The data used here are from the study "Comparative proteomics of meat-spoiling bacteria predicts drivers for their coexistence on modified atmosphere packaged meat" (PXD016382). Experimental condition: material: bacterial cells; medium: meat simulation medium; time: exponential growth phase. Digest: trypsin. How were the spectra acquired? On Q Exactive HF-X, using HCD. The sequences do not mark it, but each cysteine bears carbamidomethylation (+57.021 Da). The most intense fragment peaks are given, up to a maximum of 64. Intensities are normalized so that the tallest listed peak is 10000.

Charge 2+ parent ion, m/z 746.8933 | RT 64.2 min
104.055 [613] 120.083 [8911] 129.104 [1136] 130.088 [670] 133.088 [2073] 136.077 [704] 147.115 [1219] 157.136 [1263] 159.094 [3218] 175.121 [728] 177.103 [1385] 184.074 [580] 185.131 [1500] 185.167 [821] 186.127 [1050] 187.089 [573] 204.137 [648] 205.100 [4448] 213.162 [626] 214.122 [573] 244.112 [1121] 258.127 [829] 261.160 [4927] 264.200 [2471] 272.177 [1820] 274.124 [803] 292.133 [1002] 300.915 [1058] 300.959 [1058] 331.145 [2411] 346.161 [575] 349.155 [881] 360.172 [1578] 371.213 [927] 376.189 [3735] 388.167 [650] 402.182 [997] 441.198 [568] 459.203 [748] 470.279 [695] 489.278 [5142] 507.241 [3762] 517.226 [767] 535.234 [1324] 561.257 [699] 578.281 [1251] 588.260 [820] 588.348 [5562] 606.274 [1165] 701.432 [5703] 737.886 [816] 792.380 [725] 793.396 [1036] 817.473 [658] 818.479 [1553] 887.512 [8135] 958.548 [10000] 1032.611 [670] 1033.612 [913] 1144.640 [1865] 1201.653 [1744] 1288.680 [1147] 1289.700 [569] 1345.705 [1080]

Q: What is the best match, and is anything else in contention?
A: {"FGSGWAWLVLDGGK": "almost certain, 99%"}

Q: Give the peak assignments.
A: 120.083 -> imm(F), 129.104 -> y1-18, 130.088 -> y1-17, 147.115 -> y1, 159.094 -> imm(W), 177.103 -> a2, 185.167 -> internal LV-28, 186.127 -> y2-18, 187.089 -> b2-18, 204.137 -> y2, 205.100 -> b2, 213.162 -> internal LV, 244.112 -> internal GW, 258.127 -> internal WA, 261.160 -> y3, 274.124 -> b3-18, 292.133 -> b3, 331.145 -> b4-18, 349.155 -> b4, 371.213 -> internal AWL, 376.189 -> y4, 388.167 -> internal GSGW, 402.182 -> internal SGWA, 470.279 -> internal AWLV, 489.278 -> y5, 507.241 -> a5, 517.226 -> b5-18, 535.234 -> b5, 578.281 -> a6, 588.260 -> b6-18, 588.348 -> y6, 606.274 -> b6, 701.432 -> y7, 737.886 -> precursor-18^2, 887.512 -> y8, 958.548 -> y9, 1144.640 -> y10, 1201.653 -> y11, 1288.680 -> y12, 1345.705 -> y13